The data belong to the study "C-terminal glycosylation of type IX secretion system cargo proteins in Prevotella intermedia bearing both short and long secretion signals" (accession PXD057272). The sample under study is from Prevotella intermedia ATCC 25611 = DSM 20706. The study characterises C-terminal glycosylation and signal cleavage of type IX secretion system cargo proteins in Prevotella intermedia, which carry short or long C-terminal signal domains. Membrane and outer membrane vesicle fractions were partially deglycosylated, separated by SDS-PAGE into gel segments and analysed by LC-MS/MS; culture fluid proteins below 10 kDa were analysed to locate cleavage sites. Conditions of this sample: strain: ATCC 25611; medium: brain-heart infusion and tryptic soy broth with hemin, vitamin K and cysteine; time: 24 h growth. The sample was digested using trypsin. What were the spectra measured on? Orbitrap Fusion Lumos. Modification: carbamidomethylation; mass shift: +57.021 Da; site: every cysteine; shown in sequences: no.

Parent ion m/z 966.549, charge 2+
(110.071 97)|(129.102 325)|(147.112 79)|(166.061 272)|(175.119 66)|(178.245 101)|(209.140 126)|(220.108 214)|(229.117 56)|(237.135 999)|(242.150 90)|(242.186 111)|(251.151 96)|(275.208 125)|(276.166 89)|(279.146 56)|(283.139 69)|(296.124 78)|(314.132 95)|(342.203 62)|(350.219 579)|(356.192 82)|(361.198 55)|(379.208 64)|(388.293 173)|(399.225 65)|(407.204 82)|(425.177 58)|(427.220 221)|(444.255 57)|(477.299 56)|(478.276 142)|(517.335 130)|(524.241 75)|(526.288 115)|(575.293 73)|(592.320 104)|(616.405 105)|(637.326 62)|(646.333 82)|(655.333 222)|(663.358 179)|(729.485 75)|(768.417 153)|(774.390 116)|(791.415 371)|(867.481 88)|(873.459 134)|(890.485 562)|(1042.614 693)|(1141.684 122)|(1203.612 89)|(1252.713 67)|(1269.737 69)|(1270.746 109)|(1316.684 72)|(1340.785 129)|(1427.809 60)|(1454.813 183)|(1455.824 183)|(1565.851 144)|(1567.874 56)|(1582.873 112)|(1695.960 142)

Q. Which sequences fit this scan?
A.
- VHLQNAQVPSEIVELKK (confident)

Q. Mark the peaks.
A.
- H immonium, 110.07
- y1-H2O+, 129.10
- y1+, 147.11
- a2+, 209.14
- VE internal, 229.12
- b2+, 237.14
- LQ internal, 242.15
- LK internal, 242.19
- HL internal, 251.15
- y2+, 275.21
- PSE-H2O internal, 296.12
- PSE internal, 314.13
- EIV internal, 342.20
- b3+, 350.22
- LQN internal, 356.19
- HLQ internal, 379.21
- y3+, 388.29
- PSEI internal, 427.22
- b4+, 478.28
- y4+, 517.34
- PSEIV internal, 526.29
- b5-NH3+, 575.29
- b5+, 592.32
- y5+, 616.41
- b6-NH3+, 646.33
- PSEIVE internal, 655.33
- b6+, 663.36
- y6+, 729.49
- b7-NH3+, 774.39
- b7+, 791.42
- b8-NH3+, 873.46
- b8+, 890.49
- y9+, 1042.61
- y10+, 1141.68
- b11+, 1203.61
- y11-NH3+, 1252.71
- y11+, 1269.74
- b12+, 1316.68
- y12+, 1340.79
- y13+, 1454.81
- y13+ M+1, 1455.82
- y14-NH3+, 1565.85
- y14+, 1582.87
- y15+, 1695.96

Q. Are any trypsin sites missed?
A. 1 in total, after K16.

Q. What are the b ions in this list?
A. b2, b3, b4, b5, b6, b7, b8, b11 and b12.